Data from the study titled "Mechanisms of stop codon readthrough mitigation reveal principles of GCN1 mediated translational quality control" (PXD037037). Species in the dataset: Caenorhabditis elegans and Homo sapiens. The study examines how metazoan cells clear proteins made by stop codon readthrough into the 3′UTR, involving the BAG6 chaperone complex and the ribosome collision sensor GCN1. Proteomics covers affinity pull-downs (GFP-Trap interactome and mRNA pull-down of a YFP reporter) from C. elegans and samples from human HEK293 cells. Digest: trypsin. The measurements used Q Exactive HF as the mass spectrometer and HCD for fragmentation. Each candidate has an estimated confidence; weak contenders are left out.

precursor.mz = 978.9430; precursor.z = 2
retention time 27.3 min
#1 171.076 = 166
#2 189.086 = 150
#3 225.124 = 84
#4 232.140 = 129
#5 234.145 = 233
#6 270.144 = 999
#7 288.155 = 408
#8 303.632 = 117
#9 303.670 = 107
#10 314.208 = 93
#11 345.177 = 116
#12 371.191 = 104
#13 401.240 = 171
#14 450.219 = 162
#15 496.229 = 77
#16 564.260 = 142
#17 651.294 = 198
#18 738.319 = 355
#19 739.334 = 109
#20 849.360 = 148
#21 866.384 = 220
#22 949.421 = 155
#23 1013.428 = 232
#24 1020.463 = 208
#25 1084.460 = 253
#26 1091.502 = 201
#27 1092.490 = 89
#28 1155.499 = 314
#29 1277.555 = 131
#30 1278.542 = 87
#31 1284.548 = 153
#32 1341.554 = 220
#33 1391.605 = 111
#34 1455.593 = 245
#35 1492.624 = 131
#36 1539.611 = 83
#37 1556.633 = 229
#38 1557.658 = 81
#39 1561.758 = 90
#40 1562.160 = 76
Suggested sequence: STVLTNGEAAM(+15.99)QSSNSESK - secure
Modified residues: oxidation on M11
Calculated monoisotopic mass: 1955.8742 Da
Precursor error: -1.4 ppm
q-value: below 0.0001
Organism: Homo sapiens
Neutral mass: 1955.871 Da
Peak assignments:
#1 171.076 = 166 = b(2)-H2O
#2 189.086 = 150 = b(2)
#3 225.124 = 84 = none
#4 232.140 = 129 = none
#5 234.145 = 233 = y(2)
#6 270.144 = 999 = b(3)-H2O
#7 288.155 = 408 = b(3)
#8 303.632 = 117 = none
#9 303.670 = 107 = none
#10 314.208 = 93 = int(TVL)
#11 345.177 = 116 = y(3)-H2O
#12 371.191 = 104 = none
#13 401.240 = 171 = b(4)
#14 450.219 = 162 = y(4)
#15 496.229 = 77 = none
#16 564.260 = 142 = y(5)
#17 651.294 = 198 = y(6)
#18 738.319 = 355 = y(7)
#19 739.334 = 109 = none
#20 849.360 = 148 = y(8)-NH3
#21 866.384 = 220 = y(8)
#22 949.421 = 155 = y(9)-CH4SO
#23 1013.428 = 232 = y(9)
#24 1020.463 = 208 = y(10)-CH4SO
#25 1084.460 = 253 = y(10)
#26 1091.502 = 201 = b(11)
#27 1092.490 = 89 = none
#28 1155.499 = 314 = y(11)
#29 1277.555 = 131 = y(13)-CH4SO
#30 1278.542 = 87 = none
#31 1284.548 = 153 = y(12)
#32 1341.554 = 220 = y(13)
#33 1391.605 = 111 = y(14)-CH4SO
#34 1455.593 = 245 = y(14)
#35 1492.624 = 131 = none
#36 1539.611 = 83 = y(15)-NH3
#37 1556.633 = 229 = y(15)
#38 1557.658 = 81 = none
#39 1561.758 = 90 = none
#40 1562.160 = 76 = none